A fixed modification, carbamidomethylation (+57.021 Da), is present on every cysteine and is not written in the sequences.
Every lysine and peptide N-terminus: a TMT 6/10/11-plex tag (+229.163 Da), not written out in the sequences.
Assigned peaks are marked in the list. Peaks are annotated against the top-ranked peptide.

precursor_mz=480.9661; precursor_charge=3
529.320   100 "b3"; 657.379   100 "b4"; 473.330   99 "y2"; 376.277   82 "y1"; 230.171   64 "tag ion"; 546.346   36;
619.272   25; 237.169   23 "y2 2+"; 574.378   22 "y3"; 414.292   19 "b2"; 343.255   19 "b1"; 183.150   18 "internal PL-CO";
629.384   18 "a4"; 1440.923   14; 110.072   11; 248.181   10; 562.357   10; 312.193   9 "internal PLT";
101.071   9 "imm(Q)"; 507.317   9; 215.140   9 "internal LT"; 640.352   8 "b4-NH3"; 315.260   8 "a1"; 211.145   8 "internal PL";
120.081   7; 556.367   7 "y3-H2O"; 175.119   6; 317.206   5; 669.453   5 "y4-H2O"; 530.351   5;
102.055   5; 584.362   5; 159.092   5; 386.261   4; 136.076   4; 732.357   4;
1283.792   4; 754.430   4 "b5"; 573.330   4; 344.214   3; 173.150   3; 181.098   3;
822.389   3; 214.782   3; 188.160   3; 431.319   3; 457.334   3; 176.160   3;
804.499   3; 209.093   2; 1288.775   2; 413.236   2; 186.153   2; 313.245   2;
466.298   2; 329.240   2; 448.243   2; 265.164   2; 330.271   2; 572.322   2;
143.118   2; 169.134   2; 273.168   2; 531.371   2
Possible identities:
1. LADQPLTPK (confidence 99%)
PTMs: only the fixed ones
Precursor mass error: +0.8 ppm
Explained intensity: 73%
Bonds covered: 8 of 8
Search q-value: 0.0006
Protein: Ubiquitin-like protein 7 (UBL7, Q96S82)
Residues whose order the peaks leave open: none

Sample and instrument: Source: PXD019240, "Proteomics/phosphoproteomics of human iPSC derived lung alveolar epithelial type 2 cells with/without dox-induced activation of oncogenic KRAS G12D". In terms of species, the sample is from Homo sapiens. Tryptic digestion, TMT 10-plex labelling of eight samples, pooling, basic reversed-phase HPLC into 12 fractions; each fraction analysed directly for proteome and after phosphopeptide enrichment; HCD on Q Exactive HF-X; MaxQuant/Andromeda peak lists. The sample: strain: iPSC line with NKX2-1 GFP and SFTPC tdTomato reporters; material: iPSC-derived alveolar epithelial type 2 cells; genotype: doxycycline-inducible KRAS G12D in AAVS1; extract: whole proteome; tmt mix: doxycycline vs vehicle. Digestion protease: trypsin. MS used: Q Exactive HF-X. Peaks come from MaxQuant's processed lists, in which most multiply charged fragments are given as 1+.